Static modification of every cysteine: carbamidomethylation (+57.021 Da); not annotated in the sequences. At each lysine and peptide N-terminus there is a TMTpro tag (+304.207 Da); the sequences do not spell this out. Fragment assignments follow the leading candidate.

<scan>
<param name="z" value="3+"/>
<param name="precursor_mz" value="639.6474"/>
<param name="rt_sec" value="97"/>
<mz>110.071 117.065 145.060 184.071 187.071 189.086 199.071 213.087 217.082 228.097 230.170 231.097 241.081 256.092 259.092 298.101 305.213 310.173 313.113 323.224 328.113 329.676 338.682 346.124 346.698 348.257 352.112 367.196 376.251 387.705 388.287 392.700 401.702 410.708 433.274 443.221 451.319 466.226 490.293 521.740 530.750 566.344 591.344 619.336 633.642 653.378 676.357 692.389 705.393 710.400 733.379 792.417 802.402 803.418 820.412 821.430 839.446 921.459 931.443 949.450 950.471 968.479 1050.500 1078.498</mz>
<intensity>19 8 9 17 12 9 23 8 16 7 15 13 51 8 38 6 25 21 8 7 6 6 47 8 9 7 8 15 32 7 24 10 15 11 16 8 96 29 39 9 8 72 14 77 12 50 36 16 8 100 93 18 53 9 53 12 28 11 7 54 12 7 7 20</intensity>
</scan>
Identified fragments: 451.319 is y1, 566.344 is y2, 653.378 is y3, 710.400 is y4, 839.446 is y5, 968.479 is y6, 376.251 is b1, 433.274 is b2, 490.293 is b3, 619.336 is b4, 676.357 is b5, 733.379 is b6, 820.412 is b7, 949.450 is b8, 1078.498 is b9, 692.389 is y4-H2O, 346.698 is y4-H2O^2, 821.430 is y5-H2O, 950.471 is y6-H2O, 802.402 is b7-H2O, 931.443 is b8-H2O, 348.257 is a1, 591.344 is a4, 792.417 is a7, 921.459 is a8, 1050.500 is a9, 633.642 is parent-H2O^3, 117.065 is internal GS-CO, 145.060 is internal GS, 187.071 is internal GE, 189.086 is internal SE-CO, 199.071 is internal SE-H2O, 217.082 is internal SE, 231.097 is internal EE-CO, 241.081 is internal EE-H2O, 259.092 is internal EE, 328.113 is internal SEE-H2O, 346.124 is internal SEE, 305.213 is cleaved tag
Peptide call: AGGEGGSEEEGSDK, 0.99
Modified residues: only the fixed ones
Elemental formula: C65[13C]14H127N17[15N]4O33
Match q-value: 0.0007
Taxon: Homo sapiens
Measured neutral mass: 1915.920 Da
Order taken from the database: none

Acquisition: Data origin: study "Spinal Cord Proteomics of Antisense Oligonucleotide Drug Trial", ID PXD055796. Sample source (organism): Homo sapiens. Conditions of this sample: run type: fraction series; material: spinal cord tissue; extract: high-pH reversed-phase peptide fraction; fraction: 24. Enzymatic digestion was performed using trypsin. Which instrument and fragmentation? Orbitrap Astral and HCD.